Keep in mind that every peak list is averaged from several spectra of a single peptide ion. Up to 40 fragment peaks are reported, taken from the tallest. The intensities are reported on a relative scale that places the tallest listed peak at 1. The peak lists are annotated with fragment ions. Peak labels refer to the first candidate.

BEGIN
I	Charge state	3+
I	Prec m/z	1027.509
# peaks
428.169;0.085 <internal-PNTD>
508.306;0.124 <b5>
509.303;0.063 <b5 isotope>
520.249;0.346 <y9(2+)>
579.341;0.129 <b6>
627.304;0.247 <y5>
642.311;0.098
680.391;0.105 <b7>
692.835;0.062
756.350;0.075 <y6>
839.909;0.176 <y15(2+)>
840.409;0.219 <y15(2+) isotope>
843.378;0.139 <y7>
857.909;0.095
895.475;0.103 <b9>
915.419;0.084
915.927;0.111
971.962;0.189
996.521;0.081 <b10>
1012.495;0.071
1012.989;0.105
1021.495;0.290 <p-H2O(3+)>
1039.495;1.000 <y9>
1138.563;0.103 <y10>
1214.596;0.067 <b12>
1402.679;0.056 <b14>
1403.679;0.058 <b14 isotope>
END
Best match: PSLPLATSQTSMSTPNTDLVPVSEPGYYK
Reliability: probable
Alternatives: none close
PTMs: none | Elemental formula: C136H214N32O47S | Calculated mass: 3079.5060 Da | Matched intensity: 81% | Bonds covered: 12 of 28 | Residues the ladder does not order: P1-L5, S8-Q9, S11-M12, S13-T14, P15-L19, P21-V22, P25-K29

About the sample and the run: In terms of species, the sample is from Zea mays. The peptide ions were fragmented by CID.